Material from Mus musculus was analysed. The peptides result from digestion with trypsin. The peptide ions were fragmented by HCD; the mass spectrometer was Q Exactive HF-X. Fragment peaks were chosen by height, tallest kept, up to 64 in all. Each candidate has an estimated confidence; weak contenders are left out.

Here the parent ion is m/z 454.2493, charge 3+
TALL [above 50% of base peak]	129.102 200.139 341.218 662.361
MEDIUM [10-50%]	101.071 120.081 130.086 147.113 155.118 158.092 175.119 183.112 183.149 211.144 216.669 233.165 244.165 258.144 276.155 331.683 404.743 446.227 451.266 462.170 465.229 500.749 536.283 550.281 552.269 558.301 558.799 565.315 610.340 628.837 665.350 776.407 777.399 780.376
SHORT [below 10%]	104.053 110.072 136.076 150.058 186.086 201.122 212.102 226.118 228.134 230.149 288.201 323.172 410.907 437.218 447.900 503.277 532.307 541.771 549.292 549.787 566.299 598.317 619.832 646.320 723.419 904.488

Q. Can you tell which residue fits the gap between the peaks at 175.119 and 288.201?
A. Peak-to-peak difference 113.082; matches leucine or isoleucine (L/I), residue mass 113.084.

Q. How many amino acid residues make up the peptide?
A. A total of 11 residues.

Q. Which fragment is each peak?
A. {"101.071": "imm Q", "136.076": "imm Y", "158.092": "y(1)-NH3", "175.119": "y(1)", "200.139": "a(2)", "228.134": "b(2)", "288.201": "y(2)", "323.172": "y(5)-NH3²⁺", "331.683": "y(5)²⁺", "451.266": "y(3)", "503.277": "y(8)²⁺", "558.301": "y(9)-H2O²⁺", "558.799": "y(9)-NH3²⁺", "565.315": "y(4)", "662.361": "y(5)", "776.407": "y(6)", "904.488": "y(7)"}

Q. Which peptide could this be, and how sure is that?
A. NLQTKNPNYIR
Certainty: 99%

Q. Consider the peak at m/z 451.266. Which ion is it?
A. You are looking at y(3) at m/z 451.266, which corresponds to the last 3 residues (YIR), charge 1+.

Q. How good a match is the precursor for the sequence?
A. m/z calculated: 454.2492. Resulting error: +0.1 ppm.

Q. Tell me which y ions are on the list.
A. y1, y2, y3, y4, y5, y6, y7 and y8.

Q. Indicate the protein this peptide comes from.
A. Unconventional myosin-Ib (Myo1b, P46735), residues 584 to 594.